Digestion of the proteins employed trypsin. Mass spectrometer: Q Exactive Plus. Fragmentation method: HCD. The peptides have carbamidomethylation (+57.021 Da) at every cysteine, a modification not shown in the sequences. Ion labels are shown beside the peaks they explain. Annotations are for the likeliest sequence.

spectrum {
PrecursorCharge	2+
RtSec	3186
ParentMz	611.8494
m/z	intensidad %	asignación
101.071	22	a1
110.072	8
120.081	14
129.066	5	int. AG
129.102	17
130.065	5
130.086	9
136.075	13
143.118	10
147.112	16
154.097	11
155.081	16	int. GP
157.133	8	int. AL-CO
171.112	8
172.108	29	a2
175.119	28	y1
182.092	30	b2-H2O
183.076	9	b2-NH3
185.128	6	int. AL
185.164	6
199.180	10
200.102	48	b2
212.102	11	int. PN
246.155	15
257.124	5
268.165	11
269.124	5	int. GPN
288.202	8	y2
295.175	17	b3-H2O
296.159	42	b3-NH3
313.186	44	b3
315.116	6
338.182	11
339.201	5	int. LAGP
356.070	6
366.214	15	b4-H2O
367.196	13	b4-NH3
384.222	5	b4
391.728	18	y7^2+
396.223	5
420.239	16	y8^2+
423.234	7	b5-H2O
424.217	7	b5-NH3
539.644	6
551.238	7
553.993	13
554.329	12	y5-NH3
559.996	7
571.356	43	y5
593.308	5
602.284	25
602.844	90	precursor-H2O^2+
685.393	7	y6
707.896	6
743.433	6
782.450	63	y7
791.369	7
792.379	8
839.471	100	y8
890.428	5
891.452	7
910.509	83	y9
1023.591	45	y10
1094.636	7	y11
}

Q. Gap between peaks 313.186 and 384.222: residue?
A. The distance between the peaks is 71.036, which fits the residue mass of alanine (A), 71.037.

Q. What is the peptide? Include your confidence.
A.
- QALAGPNPSVIR 0.99

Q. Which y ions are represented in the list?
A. y1, y2, y5, y6, y7, y8, y9, y10 and y11.

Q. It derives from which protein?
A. Lipoxygenase (AXG93_2381s1250, A0A176VNA9), residues 455 to 466 (other genes whose proteins hold it: 1).

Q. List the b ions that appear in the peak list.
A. b2, b3 and b4.

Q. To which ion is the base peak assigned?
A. The annotation at m/z 839.471 is y8, which stands for the last 8 residues (GPNPSVIR), charge 1+.